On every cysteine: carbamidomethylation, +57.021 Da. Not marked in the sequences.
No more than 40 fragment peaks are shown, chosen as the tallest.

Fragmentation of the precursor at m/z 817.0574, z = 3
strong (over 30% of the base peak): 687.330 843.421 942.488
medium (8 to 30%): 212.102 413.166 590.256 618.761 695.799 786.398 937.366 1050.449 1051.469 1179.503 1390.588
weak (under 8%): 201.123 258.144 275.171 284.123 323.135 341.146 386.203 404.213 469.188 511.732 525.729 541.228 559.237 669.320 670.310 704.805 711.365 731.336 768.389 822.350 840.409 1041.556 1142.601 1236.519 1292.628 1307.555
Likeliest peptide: AST[Phospho]PKEQDLEGATVVGVPGEEQK [70%]; AS[Phospho]TPKEQDLEGATVVGVPGEEQK [25%]
Observed mass: 2448.150 Da
Labelled peaks for the first candidate: 201.123: internal-TV, 258.144: y2-NH3, 275.171: y2, 284.123: internal-PGE, 386.203: y3-H2O, 404.213: y3, 413.166: internal-PGEE, 469.188: b8 2+, 525.729: b9 2+, 541.228: internal-PGEEQ, 590.256: b10 2+, 618.761: b11 2+, 669.320: y6-H2O, 670.310: y6-NH3, 687.330: y6, 695.799: b13-H2O 2+, 704.805: b13 2+, 711.365: internal-PKEQDL, 768.389: y7-H2O, 786.398: y7, 843.421: y8, 937.366: b8, 942.488: y9, 1041.556: y10, 1050.449: b9, 1142.601: y11, 1179.503: b10, 1236.519: b11, 1307.555: b12, 1390.588: b13-H2O

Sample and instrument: The sample analysed here came from Mus musculus. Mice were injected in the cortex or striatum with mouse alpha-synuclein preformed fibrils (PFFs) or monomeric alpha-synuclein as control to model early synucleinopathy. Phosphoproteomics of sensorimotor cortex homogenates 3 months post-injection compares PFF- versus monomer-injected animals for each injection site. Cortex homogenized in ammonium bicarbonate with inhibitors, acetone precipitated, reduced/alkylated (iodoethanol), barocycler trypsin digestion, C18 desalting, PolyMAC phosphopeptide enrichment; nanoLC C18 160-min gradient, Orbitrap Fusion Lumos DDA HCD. The sample: strain: C57; material: sensorimotor cortex homogenate; treatment: alpha-synuclein preformed fibrils; time: 3 months post-injection; extract: phosphopeptide enrichment (PolyMAC). The proteins underwent trypsin digestion. Precursors were fragmented using HCD; instrument: Orbitrap Fusion Lumos.